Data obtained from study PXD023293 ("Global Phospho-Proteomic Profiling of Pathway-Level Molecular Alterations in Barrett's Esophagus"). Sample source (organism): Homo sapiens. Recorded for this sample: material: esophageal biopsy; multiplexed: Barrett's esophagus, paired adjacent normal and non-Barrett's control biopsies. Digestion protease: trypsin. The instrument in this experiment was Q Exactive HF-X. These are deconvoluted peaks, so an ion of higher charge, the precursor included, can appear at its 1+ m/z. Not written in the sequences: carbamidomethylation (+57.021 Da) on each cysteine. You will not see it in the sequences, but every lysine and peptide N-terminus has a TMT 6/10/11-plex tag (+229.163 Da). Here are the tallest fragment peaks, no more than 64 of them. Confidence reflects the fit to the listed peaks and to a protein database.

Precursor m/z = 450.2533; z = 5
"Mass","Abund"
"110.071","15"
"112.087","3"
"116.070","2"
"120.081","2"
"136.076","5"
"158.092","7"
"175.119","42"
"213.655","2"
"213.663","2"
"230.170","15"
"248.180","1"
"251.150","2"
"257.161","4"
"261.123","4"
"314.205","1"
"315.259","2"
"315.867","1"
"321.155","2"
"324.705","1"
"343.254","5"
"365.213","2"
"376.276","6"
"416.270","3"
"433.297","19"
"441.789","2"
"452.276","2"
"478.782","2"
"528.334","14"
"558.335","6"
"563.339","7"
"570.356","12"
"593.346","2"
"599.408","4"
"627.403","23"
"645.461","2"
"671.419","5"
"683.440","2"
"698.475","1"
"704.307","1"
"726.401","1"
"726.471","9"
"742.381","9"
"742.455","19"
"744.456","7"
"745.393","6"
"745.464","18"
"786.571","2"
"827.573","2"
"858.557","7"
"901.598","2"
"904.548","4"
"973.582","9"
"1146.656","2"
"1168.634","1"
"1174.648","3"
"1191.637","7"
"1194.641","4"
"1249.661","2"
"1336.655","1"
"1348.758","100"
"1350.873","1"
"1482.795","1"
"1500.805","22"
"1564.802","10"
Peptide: RKDDM(+15.99)ELSDLHGK (confident)
Mods: oxidation on M5 | Elemental formula: C87[13C]12H166N23[15N]3O30S | Theoretical neutral mass: 2246.2298 Da | Error: +0.2 ppm | Share of listed intensity explained: 26% | Bond coverage: 7 of 12 | Source protein: Pyruvate dehydrogenase phosphatase regulatory subunit, mitochondrial (PDPR, Q8NCN5) | Location: 867-879 | Organism: Homo sapiens | Observed mass: 2246.230 Da | Residues whose order the peaks leave open: R1-D3, M5-E6, L7-D9
Interpreted peaks: {"y1": 376.276, "y2": 433.297, "y3": 570.356, "y4": 683.440, "b3": 858.557, "b4": 973.582, "b6": 1249.661, "b9": 1564.802, "y2-NH3": 416.270, "b4-NH3 2+": 478.782, "b9-CH4SO": 1500.805, "immonium H": 110.071, "immonium R-NH3": 112.087, "tag ion": 230.170}